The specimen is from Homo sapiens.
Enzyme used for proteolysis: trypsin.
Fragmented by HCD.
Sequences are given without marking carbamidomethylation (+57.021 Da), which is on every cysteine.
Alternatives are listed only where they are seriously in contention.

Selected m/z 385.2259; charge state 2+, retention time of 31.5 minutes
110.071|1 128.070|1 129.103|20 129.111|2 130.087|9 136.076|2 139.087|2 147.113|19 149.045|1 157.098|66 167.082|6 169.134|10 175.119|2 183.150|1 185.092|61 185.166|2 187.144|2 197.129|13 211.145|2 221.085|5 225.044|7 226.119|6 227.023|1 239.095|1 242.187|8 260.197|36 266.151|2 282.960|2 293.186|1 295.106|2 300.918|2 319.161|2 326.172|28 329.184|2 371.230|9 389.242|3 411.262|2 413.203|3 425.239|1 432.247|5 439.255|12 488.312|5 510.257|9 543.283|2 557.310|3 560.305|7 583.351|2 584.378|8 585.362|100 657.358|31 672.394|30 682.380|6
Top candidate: PSPVQ[Deamidated]LK
Conf.: near certain
Lower-ranked matches: -
Molecular formula: C35H60N8O11
Bonds covered: 6 of 6
Source protein: Probable ATP-dependent RNA helicase DDX20 (DDX20, Q9UHI6)
Location: 85-91
Fragment matches: 147.113 y1; 260.197 y2; 389.242 y3; 488.312 y4; 585.362 y5; 293.186 y5^2; 672.394 y6; 185.092 b2; 510.257 b5; 129.103 y1-H2O; 130.087 y1-NH3; 242.187 y2-H2O; 371.230 y3-H2O; 167.082 b2-H2O; 157.098 a2; 169.134 internal PV-CO; 197.129 internal PV; 326.172 internal PVQ[Deamidated]; 413.203 internal SPVQ[Deamidated]; 439.255 internal PVQ[Deamidated]L